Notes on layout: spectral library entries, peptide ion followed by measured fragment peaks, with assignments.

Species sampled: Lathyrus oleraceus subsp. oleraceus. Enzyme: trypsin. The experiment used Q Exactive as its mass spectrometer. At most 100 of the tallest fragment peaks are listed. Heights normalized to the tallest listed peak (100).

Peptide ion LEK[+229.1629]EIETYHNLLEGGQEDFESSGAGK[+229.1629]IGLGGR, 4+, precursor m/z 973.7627
Peak: 110.072, Intensity: 100 [immonium H]
Peak: 1486.771, Intensity: 100 [b10]
Peak: 1564.863, Intensity: 80 [y14]
Peak: 1288.755, Intensity: 54 [y12]
Peak: 1235.670, Intensity: 51 [b8]
Peak: 729.433, Intensity: 49 [b4]
Peak: 1372.729, Intensity: 45 [b9]
Peak: 230.170, Intensity: 40 [whole tag]
Peak: 2179.074, Intensity: 37
Peak: 1072.610, Intensity: 36 [b7]
Peak: 971.560, Intensity: 36 [b6]
Peak: 252.109, Intensity: 33 [int HN]
Peak: 1026.014, Intensity: 27 [y19^2]
Peak: 1344.736, Intensity: 26 [a9]
Peak: 1147.584, Intensity: 25 [y21^2 isotope]
Peak: 2162.074, Intensity: 25 [y20-H2O]
Peak: 800.432, Intensity: 21 [b11^2]
Peak: 1207.679, Intensity: 20 [a8]
Peak: 842.518, Intensity: 20 [b5]
Peak: 1441.744, Intensity: 19
Peak: 459.267, Intensity: 18 [y5]
Peak: 136.076, Intensity: 18 [immonium Y]
Peak: 600.392, Intensity: 18 [b3]
Peak: 1217.667, Intensity: 16 [b8-H2O]
Peak: 255.251, Intensity: 15
Peak: 701.439, Intensity: 14 [a4]
Peak: 1260.652, Intensity: 14 [y23^2]
Peak: 487.308, Intensity: 13 [int EK[+229.1629]]
Peak: 3325.234, Intensity: 13
Peak: 215.139, Intensity: 13 [a2]
Peak: 347.183, Intensity: 12
Peak: 1054.600, Intensity: 12 [b7-H2O]
Peak: 200.139, Intensity: 12 [int NL-CO]
Peak: 243.134, Intensity: 12 [b2]
Peak: 1114.692, Intensity: 11 [y10]
Peak: 407.765, Intensity: 11
Peak: 729.893, Intensity: 11
Peak: 175.119, Intensity: 11 [y1]
Peak: 572.352, Intensity: 11 [y6]
Peak: 228.134, Intensity: 11 [int NL]
Peak: 120.081, Intensity: 11 [immonium F]
Peak: 616.350, Intensity: 10 [int EK[+229.1629]E]
Peak: 2284.136, Intensity: 10
Peak: 365.194, Intensity: 10 [int HNL]
Peak: 2646.859, Intensity: 10
Peak: 1407.751, Intensity: 10
Peak: 253.247, Intensity: 10
Peak: 986.627, Intensity: 10 [y8]
Peak: 960.992, Intensity: 10
Peak: 1201.728, Intensity: 10 [y11]
Peak: 1147.089, Intensity: 10 [y21^2]
Peak: 814.521, Intensity: 9 [a5]
Peak: 158.129, Intensity: 9
Peak: 673.374, Intensity: 8
Peak: 1587.945, Intensity: 8
Peak: 175.156, Intensity: 8
Peak: 1626.942, Intensity: 8
Peak: 834.968, Intensity: 8
Peak: 783.437, Intensity: 8
Peak: 289.161, Intensity: 8 [y3]
Peak: 1203.629, Intensity: 8 [y22^2]
Peak: 1680.883, Intensity: 7
Peak: 1806.510, Intensity: 7
Peak: 301.130, Intensity: 7 [int YH]
Peak: 1329.651, Intensity: 7
Peak: 243.109, Intensity: 7 [int GGQ]
Peak: 557.849, Intensity: 7 [y10^2]
Peak: 786.934, Intensity: 7
Peak: 1569.065, Intensity: 7
Peak: 572.396, Intensity: 7 [a3]
Peak: 943.564, Intensity: 6 [a6]
Peak: 1044.612, Intensity: 6 [a7]
Peak: 709.402, Intensity: 6 [y13^2]
Peak: 351.224, Intensity: 6
Peak: 799.085, Intensity: 6
Peak: 433.255, Intensity: 6
Peak: 574.324, Intensity: 6
Peak: 686.375, Intensity: 6
Peak: 341.218, Intensity: 5 [int NLL]
Peak: 780.901, Intensity: 5
Peak: 241.082, Intensity: 5
Peak: 523.043, Intensity: 5
Peak: 721.878, Intensity: 5
Peak: 365.221, Intensity: 5 [b4^2]
Peak: 411.241, Intensity: 5
Peak: 413.130, Intensity: 5
Peak: 639.303, Intensity: 5
Peak: 158.092, Intensity: 5 [y1-NH3]
Peak: 515.301, Intensity: 5
Peak: 427.925, Intensity: 4
Peak: 207.088, Intensity: 4
Peak: 508.767, Intensity: 4
Peak: 186.087, Intensity: 4 [int GQ]
Peak: 442.984, Intensity: 4
Peak: 235.108, Intensity: 4
Peak: 420.008, Intensity: 4
Peak: 356.111, Intensity: 4
Peak: 436.723, Intensity: 4
Peak: 462.255, Intensity: 4
Peak: 300.156, Intensity: 4 [int LEG]
Posterior probability: 0.99

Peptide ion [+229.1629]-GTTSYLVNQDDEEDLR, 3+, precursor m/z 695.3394
Peak: 739.383, Intensity: 100 [b5]
Peak: 576.319, Intensity: 91 [b4]
Peak: 288.203, Intensity: 88 [y2]
Peak: 259.269, Intensity: 65
Peak: 255.256, Intensity: 65
Peak: 253.248, Intensity: 64
Peak: 711.387, Intensity: 57 [a5]
Peak: 262.151, Intensity: 51
Peak: 230.170, Intensity: 50 [whole tag]
Peak: 175.119, Intensity: 43 [y1]
Peak: 136.076, Intensity: 39 [immonium Y]
Peak: 852.465, Intensity: 39 [b6]
Peak: 558.309, Intensity: 35 [b4-H2O]
Peak: 489.287, Intensity: 21 [b3]
Peak: 776.342, Intensity: 17 [y6]
Peak: 891.370, Intensity: 17 [y7]
Peak: 721.371, Intensity: 17 [b5-H2O]
Peak: 376.276, Intensity: 17
Peak: 548.324, Intensity: 16 [a4]
Peak: 629.346, Intensity: 15
Peak: 1133.471, Intensity: 15 [y9]
Peak: 661.315, Intensity: 15 [y5]
Peak: 824.472, Intensity: 14 [a6]
Peak: 158.092, Intensity: 12 [y1-NH3]
Peak: 743.434, Intensity: 10
Peak: 359.213, Intensity: 9
Peak: 271.176, Intensity: 9 [y2-NH3]
Peak: 388.240, Intensity: 9 [b2]
Peak: 110.071, Intensity: 9
Peak: 445.262, Intensity: 9
Peak: 814.473, Intensity: 8
Peak: 1232.640, Intensity: 8
Peak: 1116.444, Intensity: 7 [y9-NH3]
Peak: 601.350, Intensity: 7
Peak: 1002.408, Intensity: 7 [y8-NH3]
Peak: 344.213, Intensity: 6
Peak: 531.273, Intensity: 6
Peak: 693.378, Intensity: 6
Peak: 403.230, Intensity: 6 [y3]
Peak: 226.082, Intensity: 6
Peak: 112.087, Intensity: 6 [immonium R-NH3]
Peak: 471.278, Intensity: 5 [b3-H2O]
Peak: 458.282, Intensity: 5
Peak: 530.277, Intensity: 5
Peak: 473.256, Intensity: 5
Peak: 243.109, Intensity: 5 [int NQ]
Peak: 241.082, Intensity: 4 [int EE-H2O]
Peak: 351.312, Intensity: 4
Peak: 1231.615, Intensity: 4
Peak: 245.077, Intensity: 4 [int DE]
Peak: 331.209, Intensity: 4
Peak: 115.087, Intensity: 4
Peak: 540.297, Intensity: 4
Peak: 287.192, Intensity: 4 [b1]
Peak: 487.272, Intensity: 4
Peak: 132.077, Intensity: 4
Peak: 643.307, Intensity: 4 [y5-H2O]
Peak: 742.429, Intensity: 4
Peak: 324.083, Intensity: 4
Peak: 186.153, Intensity: 4
Peak: 915.502, Intensity: 4
Peak: 116.071, Intensity: 4
Peak: 245.125, Intensity: 4
Peak: 461.292, Intensity: 4 [a3]
Peak: 188.160, Intensity: 4
Peak: 457.204, Intensity: 4 [int VNQD]
Peak: 709.373, Intensity: 3
Peak: 227.067, Intensity: 3 [int DE-H2O]
Peak: 1127.596, Intensity: 3
Peak: 356.108, Intensity: 3
Peak: 213.087, Intensity: 3
Peak: 360.245, Intensity: 3 [a2]
Peak: 244.093, Intensity: 3 [int QD]
Peak: 447.313, Intensity: 3
Peak: 214.119, Intensity: 3 [int VN]
Peak: 401.239, Intensity: 3
Peak: 173.150, Intensity: 3
Peak: 226.119, Intensity: 3
Peak: 273.212, Intensity: 3
Peak: 600.353, Intensity: 3
Peak: 438.126, Intensity: 3
Peak: 401.188, Intensity: 3
Peak: 259.092, Intensity: 3 [int EE]
Peak: 446.238, Intensity: 3
Peak: 606.365, Intensity: 3
Peak: 1684.023, Intensity: 3
Peak: 199.071, Intensity: 3
Peak: 532.330, Intensity: 3
Peak: 1235.633, Intensity: 3
Peak: 489.147, Intensity: 3 [int DDEE]
Peak: 247.196, Intensity: 2
Peak: 1045.544, Intensity: 2
Peak: 686.365, Intensity: 2
Peak: 345.197, Intensity: 2
Peak: 316.219, Intensity: 2
Peak: 813.463, Intensity: 2
Peak: 1213.598, Intensity: 2
Peak: 341.109, Intensity: 2
Peak: 323.098, Intensity: 2
Peak: 785.464, Intensity: 2
Posterior probability: 0.99

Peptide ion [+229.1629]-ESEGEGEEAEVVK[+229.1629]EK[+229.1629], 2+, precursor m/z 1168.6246
Peak: 2336.248, Intensity: 100 [prec]
Peak: 257.262, Intensity: 98
Peak: 253.249, Intensity: 96
Peak: 259.268, Intensity: 90
Peak: 230.170, Intensity: 71 [whole tag]
Peak: 862.577, Intensity: 25 [y3]
Peak: 545.277, Intensity: 23
Peak: 376.276, Intensity: 21 [y1]
Peak: 1276.539, Intensity: 20 [b10]
Peak: 761.352, Intensity: 19 [b5]
Peak: 2178.120, Intensity: 17
Peak: 359.213, Intensity: 17 [b1]
Peak: 331.218, Intensity: 15 [a1]
Peak: 517.282, Intensity: 14
Peak: 961.646, Intensity: 14 [y4]
Peak: 947.416, Intensity: 13 [b7]
Peak: 733.356, Intensity: 12 [a5]
Peak: 1076.460, Intensity: 12 [b8]
Peak: 505.319, Intensity: 11 [y2]
Peak: 1260.792, Intensity: 11 [y7]
Peak: 2318.244, Intensity: 10
Peak: 1060.717, Intensity: 10 [y5]
Peak: 1831.927, Intensity: 9 [b13]
Peak: 818.372, Intensity: 9 [b6]
Peak: 632.310, Intensity: 9 [b4]
Peak: 1375.607, Intensity: 8 [b11]
Peak: 919.420, Intensity: 7 [a7]
Peak: 1147.491, Intensity: 7 [b9]
Peak: 416.234, Intensity: 7
Peak: 1978.005, Intensity: 7
Peak: 1575.900, Intensity: 7 [y10]
Peak: 1474.677, Intensity: 6 [b12]
Peak: 188.160, Intensity: 5
Peak: 351.311, Intensity: 5
Peak: 1189.761, Intensity: 5 [y6]
Peak: 1960.973, Intensity: 5 [b14]
Peak: 2162.122, Intensity: 5
Peak: 173.150, Intensity: 5
Peak: 317.260, Intensity: 4
Peak: 706.454, Intensity: 4
Peak: 315.261, Intensity: 4
Peak: 1048.459, Intensity: 4 [a8]
Peak: 1090.063, Intensity: 4
Peak: 1389.842, Intensity: 4 [y8]
Peak: 1978.028, Intensity: 4 [y14]
Peak: 186.153, Intensity: 4
Peak: 1792.990, Intensity: 4
Peak: 604.314, Intensity: 4 [a4]
Peak: 487.307, Intensity: 3 [y2-H2O]
Peak: 1791.975, Intensity: 3
Peak: 1804.856, Intensity: 3
Peak: 1248.541, Intensity: 3 [a10]
Peak: 2164.115, Intensity: 3
Peak: 1960.998, Intensity: 3 [y14-NH3]
Peak: 704.450, Intensity: 3
Peak: 803.516, Intensity: 3
Peak: 1977.044, Intensity: 2
Peak: 309.244, Intensity: 2
Peak: 248.181, Intensity: 2
Peak: 2160.094, Intensity: 2
Peak: 1705.934, Intensity: 2
Peak: 1347.613, Intensity: 2 [a11]
Peak: 386.260, Intensity: 2
Peak: 1951.983, Intensity: 2
Peak: 175.156, Intensity: 2
Peak: 388.240, Intensity: 2
Peak: 311.238, Intensity: 2
Peak: 2212.473, Intensity: 2
Peak: 1524.123, Intensity: 2
Peak: 989.524, Intensity: 2 [y14^2]
Peak: 1417.751, Intensity: 1
Peak: 1176.854, Intensity: 1
Peak: 788.956, Intensity: 1
Peak: 1836.200, Intensity: 1
Peak: 201.087, Intensity: 1
Peak: 685.447, Intensity: 1 [int EVVK[+229.1629]]
Peak: 1807.862, Intensity: 1
Peak: 1119.502, Intensity: 1 [a9]
Peak: 614.297, Intensity: 1 [b4-H2O]
Peak: 1448.209, Intensity: 1
Peak: 703.452, Intensity: 1
Peak: 743.338, Intensity: 1 [b5-H2O]
Peak: 1089.564, Intensity: 1
Peak: 313.243, Intensity: 1
Peak: 1453.476, Intensity: 1
Peak: 157.133, Intensity: 1
Peak: 906.602, Intensity: 1
Peak: 708.457, Intensity: 1
Peak: 695.421, Intensity: 1 [y8^2]
Peak: 1071.124, Intensity: 1
Peak: 1061.030, Intensity: 1
Peak: 633.415, Intensity: 1
Peak: 914.798, Intensity: 1
Peak: 515.302, Intensity: 1
Peak: 187.072, Intensity: 1
Peak: 990.991, Intensity: 1
Peak: 416.259, Intensity: 1
Peak: 274.103, Intensity: 1 [int SEG]
Peak: 1134.567, Intensity: 1
Peak: 1083.062, Intensity: 1
Posterior probability: 0.99